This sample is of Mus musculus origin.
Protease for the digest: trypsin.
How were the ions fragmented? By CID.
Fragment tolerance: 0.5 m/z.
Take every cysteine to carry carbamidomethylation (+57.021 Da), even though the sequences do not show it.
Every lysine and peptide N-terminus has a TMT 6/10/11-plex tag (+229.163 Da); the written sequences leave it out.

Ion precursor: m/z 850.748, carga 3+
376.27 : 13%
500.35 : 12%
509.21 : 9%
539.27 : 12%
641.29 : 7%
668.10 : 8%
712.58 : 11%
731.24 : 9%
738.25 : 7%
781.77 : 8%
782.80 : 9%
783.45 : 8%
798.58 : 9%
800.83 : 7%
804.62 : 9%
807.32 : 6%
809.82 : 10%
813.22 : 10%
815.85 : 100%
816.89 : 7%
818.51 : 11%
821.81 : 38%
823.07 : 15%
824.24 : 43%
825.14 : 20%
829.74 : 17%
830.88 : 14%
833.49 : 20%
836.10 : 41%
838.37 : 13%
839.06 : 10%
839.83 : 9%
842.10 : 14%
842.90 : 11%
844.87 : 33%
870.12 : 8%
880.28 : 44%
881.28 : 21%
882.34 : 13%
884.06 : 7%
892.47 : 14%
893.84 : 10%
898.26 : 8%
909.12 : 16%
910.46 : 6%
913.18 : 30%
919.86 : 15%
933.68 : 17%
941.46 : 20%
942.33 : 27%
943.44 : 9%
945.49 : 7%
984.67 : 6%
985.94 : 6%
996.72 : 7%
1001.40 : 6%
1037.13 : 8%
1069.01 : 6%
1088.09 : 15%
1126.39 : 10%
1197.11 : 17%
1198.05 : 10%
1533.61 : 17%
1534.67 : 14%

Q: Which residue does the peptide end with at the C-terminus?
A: K, that is, lysine.

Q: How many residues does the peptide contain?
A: The peptide is 16 residues long.

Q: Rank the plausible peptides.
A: FLTFCVEYEDHPDEYK
Confidence: almost certain

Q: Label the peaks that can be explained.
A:
- y1, 376.27
- y2, 539.27
- y4, 783.45
- y5, 880.28
- y6(2+), 509.21
- b4, 738.25
- b7, 1126.39
- b10, 1533.61
- b11(2+), 836.10
- b13(2+), 942.33
- parent-H2O(3+), 844.87
- y5 iso1, 881.28
- b10 iso1, 1534.67

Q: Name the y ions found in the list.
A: y1, y2, y4, y5 and y6.

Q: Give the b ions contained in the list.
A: b4, b7, b10, b11 and b13.

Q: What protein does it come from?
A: Rab proteins geranylgeranyltransferase component A 1 (Chm, Q9QXG2), residues 310 to 325.

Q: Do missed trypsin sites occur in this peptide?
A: No site was missed.